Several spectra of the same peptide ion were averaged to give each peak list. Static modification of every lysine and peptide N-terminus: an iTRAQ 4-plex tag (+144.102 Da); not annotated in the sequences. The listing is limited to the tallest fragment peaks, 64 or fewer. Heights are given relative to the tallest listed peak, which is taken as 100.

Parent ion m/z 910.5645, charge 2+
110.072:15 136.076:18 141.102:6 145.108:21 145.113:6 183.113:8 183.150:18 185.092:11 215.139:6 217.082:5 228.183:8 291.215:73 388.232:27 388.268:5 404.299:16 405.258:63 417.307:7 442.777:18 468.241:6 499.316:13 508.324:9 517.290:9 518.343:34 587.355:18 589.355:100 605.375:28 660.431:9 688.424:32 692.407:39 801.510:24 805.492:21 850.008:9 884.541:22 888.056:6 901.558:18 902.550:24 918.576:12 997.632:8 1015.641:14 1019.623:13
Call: KGDVLTLLSSINK, 99%
Molecular formula: C73[13C]9H146N19[15N]3O23
Intensity explained: 80%
Cleavages seen: 11 of 12
Peak assignments: tag ion 145.108 | internal LT 215.139 | y1 291.215 | y2-NH3 388.232 | y2 405.258 | b1 417.307 | b6-H2O^2 442.777 | b7-H2O^2 499.316 | b7^2 508.324 | y3 518.343 | b3 589.355 | y4 605.375 | a4 660.431 | b4 688.424 | y5 692.407 | b5 801.510 | y6 805.492 | b6-H2O 884.541 | p-H2O^2 901.558 | b6 902.550 | y7 918.576 | b7-H2O 997.632 | b7 1015.641 | y8 1019.623

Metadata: Taxonomy: Plasmodium falciparum. Acquired with HCD fragmentation.